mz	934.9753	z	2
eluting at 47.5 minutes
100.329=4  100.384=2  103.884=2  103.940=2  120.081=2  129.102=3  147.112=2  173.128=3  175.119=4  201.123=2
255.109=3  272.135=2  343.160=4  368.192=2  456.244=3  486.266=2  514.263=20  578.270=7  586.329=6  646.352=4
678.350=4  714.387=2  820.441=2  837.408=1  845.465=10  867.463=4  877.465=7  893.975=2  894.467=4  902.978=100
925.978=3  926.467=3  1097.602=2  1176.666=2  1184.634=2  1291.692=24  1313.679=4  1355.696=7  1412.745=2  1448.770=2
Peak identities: 175.119 is y1, 578.270 is y5, 1355.696 is y12, 678.350 is y12^2, 877.465 is y15^2, 272.135 is b2, 514.263 is b4, 837.408 is b7, 1176.666 is b10, 1291.692 is b11, 646.352 is b11^2, 845.465 is y15-64^2, 255.109 is b2-17, 368.192 is b3-17, 486.266 is a4, 902.978 is parent-64^2, 925.978 is parent-18^2, 926.467 is parent-17^2
Interpretation: DRLEPPELILDANM(+15.99)AR [0.90]
Modified residues: oxidation on M14 | Molecular formula: C79H133N23O27S | Monoisotopic mass: 1867.9462 Da | Share of listed intensity explained: 77% | Species: Homo sapiens | Measured neutral mass: 1867.936 Da | Residues whose order the peaks leave open: L3-E4, P5-E7, A12-A15

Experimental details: The specimen is from Homo sapiens. Experimental condition: material: right atrium biopsy; clinical group: mitral valve regurgitation; fraction: 11. Proteins were proteolysed with trypsin. Fragment spectra were generated by HCD and measured on Q Exactive.